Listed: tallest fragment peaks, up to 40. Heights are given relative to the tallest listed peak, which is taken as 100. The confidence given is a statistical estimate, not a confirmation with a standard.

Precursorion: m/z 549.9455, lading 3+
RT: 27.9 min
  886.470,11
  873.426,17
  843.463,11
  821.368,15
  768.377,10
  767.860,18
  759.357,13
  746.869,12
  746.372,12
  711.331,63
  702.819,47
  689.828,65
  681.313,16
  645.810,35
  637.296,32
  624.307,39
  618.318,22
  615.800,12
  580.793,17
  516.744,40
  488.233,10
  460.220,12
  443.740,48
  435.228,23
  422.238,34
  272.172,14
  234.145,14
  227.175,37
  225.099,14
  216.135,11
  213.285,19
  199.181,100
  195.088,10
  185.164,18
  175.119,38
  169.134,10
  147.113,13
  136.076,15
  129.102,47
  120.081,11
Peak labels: a1 = 129.102, Y immonium = 136.076, y1 = 175.119, y2 = 272.172, y11^3+ = 460.220, y7^2+ = 488.233, y8^2+ = 516.744, y9^2+ = 580.793, y10-NH3^2+ = 615.800, y10^2+ = 624.307, y11-NH3^2+ = 681.313, y11^2+ = 689.828, y12^2+ = 746.372, y12^2+ isotope = 746.869, y6-NH3 = 821.368
Possible peptides: {"[Carbamyl]-LLMSKGHSC[Carbamidomethyl]YRPR": "weak", "LLMSK[Carbamyl]GHSC[Carbamidomethyl]YRPR": "very weak"}
These differ only in where the modification sits.
Observed mass: 1646.815 Da

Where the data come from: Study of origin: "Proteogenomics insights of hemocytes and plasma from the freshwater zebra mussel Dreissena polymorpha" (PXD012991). Sampled organism(s): Dreissena polymorpha. The protease here was trypsin. MS used: Q Exactive.